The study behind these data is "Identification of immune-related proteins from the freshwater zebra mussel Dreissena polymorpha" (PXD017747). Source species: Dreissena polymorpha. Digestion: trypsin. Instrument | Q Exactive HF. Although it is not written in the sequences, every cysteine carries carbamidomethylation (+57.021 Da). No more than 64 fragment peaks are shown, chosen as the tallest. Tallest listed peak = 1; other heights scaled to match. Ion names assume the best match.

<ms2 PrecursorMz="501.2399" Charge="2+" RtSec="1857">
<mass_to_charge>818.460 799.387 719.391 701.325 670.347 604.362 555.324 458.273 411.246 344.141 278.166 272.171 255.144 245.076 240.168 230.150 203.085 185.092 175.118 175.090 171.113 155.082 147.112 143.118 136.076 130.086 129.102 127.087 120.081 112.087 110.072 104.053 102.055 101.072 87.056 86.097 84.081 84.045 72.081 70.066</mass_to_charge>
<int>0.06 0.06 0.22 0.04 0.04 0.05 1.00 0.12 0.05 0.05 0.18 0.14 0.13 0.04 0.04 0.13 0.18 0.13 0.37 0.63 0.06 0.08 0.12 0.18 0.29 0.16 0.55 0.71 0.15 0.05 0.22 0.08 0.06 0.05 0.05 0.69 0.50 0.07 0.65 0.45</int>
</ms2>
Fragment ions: 175.118 is y1, 272.171 is y2, 458.273 is y4, 555.324 is y5, 278.166 is y5++, 670.347 is y6, 799.387 is y7, 203.085 is b2, 255.144 is y2-NH3, 175.090 is a2, 185.092 is internal PS, 245.076 is internal ED, 70.066 is immonium P, 72.081 is immonium V, 84.045 is immonium E-H2O, 102.055 is immonium E, 104.053 is immonium M, 112.087 is immonium R-NH3
Sequences that fit:
1. AMEDPSVPR (0.99)
PTMs: none
Chemical formula: C41H68N12O15S
Calculated mass: 1000.4648 Da
Precursor error: +0.5 ppm
Intensity explained: 50%
Backbone bonds with an ion: 6 of 8
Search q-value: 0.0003
Observed mass: 1000.465 Da